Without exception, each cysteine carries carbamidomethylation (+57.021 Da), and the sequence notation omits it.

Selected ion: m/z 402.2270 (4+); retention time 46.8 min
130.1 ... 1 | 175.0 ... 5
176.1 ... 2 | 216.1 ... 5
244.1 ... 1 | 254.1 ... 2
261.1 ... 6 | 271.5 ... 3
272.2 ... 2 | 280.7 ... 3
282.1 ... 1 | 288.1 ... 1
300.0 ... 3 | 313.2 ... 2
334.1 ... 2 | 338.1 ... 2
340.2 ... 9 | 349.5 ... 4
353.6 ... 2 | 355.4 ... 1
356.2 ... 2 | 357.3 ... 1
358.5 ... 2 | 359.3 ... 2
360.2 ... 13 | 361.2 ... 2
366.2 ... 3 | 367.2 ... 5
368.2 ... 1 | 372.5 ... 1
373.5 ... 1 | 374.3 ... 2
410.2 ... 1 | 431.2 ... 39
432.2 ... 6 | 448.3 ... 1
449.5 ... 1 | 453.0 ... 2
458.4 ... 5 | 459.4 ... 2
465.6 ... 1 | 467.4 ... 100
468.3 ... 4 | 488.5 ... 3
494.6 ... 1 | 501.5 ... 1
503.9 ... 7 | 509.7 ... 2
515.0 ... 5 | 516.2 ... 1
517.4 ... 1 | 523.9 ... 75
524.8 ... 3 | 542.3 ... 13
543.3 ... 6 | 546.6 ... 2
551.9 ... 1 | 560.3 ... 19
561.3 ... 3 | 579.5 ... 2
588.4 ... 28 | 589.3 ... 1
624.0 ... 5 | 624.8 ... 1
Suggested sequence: KIATEKDFLEAVNK
Probability correct: 0.99
Next best: none
Modifications: none | Mass error: +0.9 ppm | Matched intensity: 72% | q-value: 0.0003
Peak labels: y4 2+ = 216.1 | y2 = 261.1 | b3 = 313.2 | y3 = 360.2 | y3 13C = 361.2 | y4 = 431.2 | y4 13C = 432.2 | b8 2+ = 467.4 | b9 2+ = 523.9 | y5-H2O = 542.3 | y5 = 560.3 | y5 13C = 561.3 | b10 2+ = 588.4 | b11 2+ = 624.0

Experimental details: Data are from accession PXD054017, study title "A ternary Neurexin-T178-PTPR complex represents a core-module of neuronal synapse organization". Organisms in this study: Mus musculus and Rattus norvegicus. Conditions of this sample: material: brain membrane fraction; treatment: affinity purification with anti-NRX1-3; method: Orbitrap Elite, CID top10. Protease used: trypsin. Fragmentation used: CID. The fragment scans are low resolution (about ±0.5 m/z).